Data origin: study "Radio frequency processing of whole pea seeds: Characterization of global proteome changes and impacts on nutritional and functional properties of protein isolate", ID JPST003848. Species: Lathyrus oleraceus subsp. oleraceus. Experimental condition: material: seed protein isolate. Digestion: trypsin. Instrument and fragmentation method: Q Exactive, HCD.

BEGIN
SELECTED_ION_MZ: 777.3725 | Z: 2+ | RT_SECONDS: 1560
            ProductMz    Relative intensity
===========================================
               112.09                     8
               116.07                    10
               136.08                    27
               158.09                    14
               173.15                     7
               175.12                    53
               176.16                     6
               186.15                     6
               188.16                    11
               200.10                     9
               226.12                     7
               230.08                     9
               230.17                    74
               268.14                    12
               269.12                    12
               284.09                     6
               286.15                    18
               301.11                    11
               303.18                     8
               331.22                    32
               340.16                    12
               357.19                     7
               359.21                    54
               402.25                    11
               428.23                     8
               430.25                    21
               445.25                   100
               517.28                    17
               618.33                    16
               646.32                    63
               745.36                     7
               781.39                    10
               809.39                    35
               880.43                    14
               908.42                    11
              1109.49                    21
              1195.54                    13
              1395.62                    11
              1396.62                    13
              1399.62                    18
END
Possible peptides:
1. [TMT6plex]-EASEYANDAAQR (99%)
Modified residues: a TMT 6/10/11-plex tag on the N-terminus | Elemental formula: C61[13C]4H101N18[15N]O25 | Monoisotopic mass: 1552.7321 Da | Matched intensity: 84% | Bonds covered: 9 of 11 | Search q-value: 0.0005 | Protein match: Uncharacterized protein (KIW84_040763, A0A9D5AKI1) | Position in protein: 402-413 | Species: Pisum sativum | Measured neutral mass: 1552.730 Da
Marked peaks:
y1+ +R	175.12
y2+ +Q	303.18
y4+ +AA	445.25
y7+ +AND	745.36
y8+ +Y	908.42
y11+ +ASE	1195.54
b1+ +[TMT6plex]-E	359.21
b2+ +A	430.25
b3+ +S	517.28
b4+ +E	646.32
b5+ +Y	809.39
b6+ +A	880.43
b8+ +ND	1109.49
y1-NH3+	158.09
y2-NH3+	286.15
y3-NH3+	357.19
y4-NH3+	428.23
a1+	331.22
a2+	402.25
a4+	618.33
a5+	781.39
AQ internal	200.10
ND internal	230.08
AND internal	301.11
imm. R-NH3	112.09
imm. Y	136.08
intact tag	230.17